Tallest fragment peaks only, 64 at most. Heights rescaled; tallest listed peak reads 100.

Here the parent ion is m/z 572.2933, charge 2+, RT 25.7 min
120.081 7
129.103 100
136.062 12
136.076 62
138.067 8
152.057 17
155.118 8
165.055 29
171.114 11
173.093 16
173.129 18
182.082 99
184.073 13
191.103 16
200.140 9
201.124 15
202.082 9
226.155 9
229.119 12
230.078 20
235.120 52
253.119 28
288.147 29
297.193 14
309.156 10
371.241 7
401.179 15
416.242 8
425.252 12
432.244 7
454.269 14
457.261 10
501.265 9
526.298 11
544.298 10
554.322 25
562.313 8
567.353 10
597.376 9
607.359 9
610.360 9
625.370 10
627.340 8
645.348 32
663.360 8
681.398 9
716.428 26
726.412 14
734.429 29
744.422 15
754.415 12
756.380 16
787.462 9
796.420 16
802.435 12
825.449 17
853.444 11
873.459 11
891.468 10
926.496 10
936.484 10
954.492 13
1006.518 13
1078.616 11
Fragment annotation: Y immonium (136.076), y1 (182.082), b2 (235.120), y2 (253.119), b3-H2O (288.147), internal-PAK (297.193), b4-H2O (416.242), internal-PAKQ (425.252), internal-PAKQT (526.298), b5-H2O (544.298), b5 (562.313), internal-PAKQTV (625.370), b6-H2O (645.348), b6 (663.360), b7-H2O (744.422), b8-H2O (873.459), b8 (891.468), y9 (1006.518)
Best hit: HPAKQTVEAY (confident, 99%)
PTMs: none; Calculated monoisotopic mass: 1142.5720 Da; Precursor mass error: +0.0 ppm; Intensity explained: 38%; Bond coverage: 6 of 9; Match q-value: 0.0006; Measured neutral mass: 1142.572 Da

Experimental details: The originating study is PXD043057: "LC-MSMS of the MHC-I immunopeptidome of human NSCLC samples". The biological source of the sample is Homo sapiens. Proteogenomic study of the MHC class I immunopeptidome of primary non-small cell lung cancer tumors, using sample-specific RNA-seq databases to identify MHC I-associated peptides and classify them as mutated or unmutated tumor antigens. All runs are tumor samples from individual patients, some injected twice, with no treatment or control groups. Experimental condition: material: lung tumor tissue; clinical group: non-small cell lung carcinoma; extract: MHC class I immunoprecipitation (W6/32), eluted peptides. The experiment did not involve protease digestion of the sample. Recorded on orbitrap.